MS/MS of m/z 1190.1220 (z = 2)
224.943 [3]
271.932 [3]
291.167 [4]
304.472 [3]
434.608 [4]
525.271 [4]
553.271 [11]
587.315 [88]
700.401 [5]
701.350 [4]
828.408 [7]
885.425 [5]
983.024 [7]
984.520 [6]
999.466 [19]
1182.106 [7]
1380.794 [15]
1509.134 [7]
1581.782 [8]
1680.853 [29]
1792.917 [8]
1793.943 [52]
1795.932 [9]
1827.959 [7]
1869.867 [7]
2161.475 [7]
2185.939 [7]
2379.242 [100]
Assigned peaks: 291.17 = y3 | 587.32 = y6 | 700.40 = y7 | 1380.79 = y14 | 553.27 = b5 | 828.41 = b7 | 885.43 = b8 | 999.47 = b9 | 1792.92 = b17 | 2379.24 = precursor
Assignment: SQTVHFQGNPVTVANVIPQAGSK
Match probability: 90%
Runners-up: nothing close
PTMs: none
Calculated monoisotopic mass: 2378.2343 Da
Explained intensity: 60%
Cleavages seen: 7 of 22
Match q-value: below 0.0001
Measured neutral mass: 2378.229 Da
Stretches of unproven order: S1-H5, F6-Q7, P10-V16, P18-A20, G21-K23

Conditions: The analysed material came from Salmonella enterica subsp. enterica serovar Typhimurium str. 14028S. Sample conditions: strain: 14028s (NCTC 12023); genotype: wild type; material: whole cell lysate; treatment: growth temperature 20 °C; medium: LB medium. Proteins were digested with trypsin. The instrument in this experiment was Q Exactive.